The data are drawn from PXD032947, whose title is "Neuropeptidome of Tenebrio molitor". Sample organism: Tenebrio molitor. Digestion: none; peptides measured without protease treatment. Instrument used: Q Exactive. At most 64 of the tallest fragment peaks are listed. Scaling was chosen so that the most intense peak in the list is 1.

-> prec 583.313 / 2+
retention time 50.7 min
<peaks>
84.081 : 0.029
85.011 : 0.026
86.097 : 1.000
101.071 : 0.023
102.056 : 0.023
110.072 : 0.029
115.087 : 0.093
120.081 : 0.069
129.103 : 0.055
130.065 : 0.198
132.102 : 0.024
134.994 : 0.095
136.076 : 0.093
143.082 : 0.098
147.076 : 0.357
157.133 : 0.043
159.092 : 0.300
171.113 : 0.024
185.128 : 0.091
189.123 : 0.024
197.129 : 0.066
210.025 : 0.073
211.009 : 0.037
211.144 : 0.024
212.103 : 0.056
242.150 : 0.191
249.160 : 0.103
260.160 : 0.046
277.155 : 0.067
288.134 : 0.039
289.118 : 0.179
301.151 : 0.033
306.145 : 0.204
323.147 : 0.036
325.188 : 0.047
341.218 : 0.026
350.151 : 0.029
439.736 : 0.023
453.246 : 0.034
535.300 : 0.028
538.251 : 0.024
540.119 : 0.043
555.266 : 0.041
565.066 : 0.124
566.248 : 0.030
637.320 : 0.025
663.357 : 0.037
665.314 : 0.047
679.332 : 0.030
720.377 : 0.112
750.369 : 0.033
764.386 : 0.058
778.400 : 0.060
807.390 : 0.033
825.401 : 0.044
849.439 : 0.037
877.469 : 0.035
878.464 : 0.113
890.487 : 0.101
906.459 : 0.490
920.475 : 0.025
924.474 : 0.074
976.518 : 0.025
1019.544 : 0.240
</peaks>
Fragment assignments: Imm-L/I at 86.097; Imm-Q at 101.071; Imm-H at 110.072; a2 at 115.087; b2 at 143.082; y2 at 147.076; internal-LA-CO at 157.133; Imm-W at 159.092; internal-AV at 171.113; internal-LA at 185.128; b3 at 242.150; y3 at 260.160; internal-GHQ at 323.147; b4 at 341.218; b6 at 535.300; b7 at 663.357; b8 at 720.377; y8 at 825.401; a9 at 878.464; b9 at 906.459; y9 at 924.474; b10 at 1019.544
Possible identities:
* AAVVGHQGWLAG (confident)
Modified residues: none | Chemical formula: C53H80N16O14 | Theoretical neutral mass: 1164.6040 Da | Intensity explained: 59% | Protein match: Voltage-dependent anion-selective channel (GEV33_012899, A0A8J6H801) | Residues: 261-272 | Protein's organism: Tenebrio molitor | Precursor neutral mass: 1164.611 Da | Residues the ladder does not order: G5-H6, A11-G12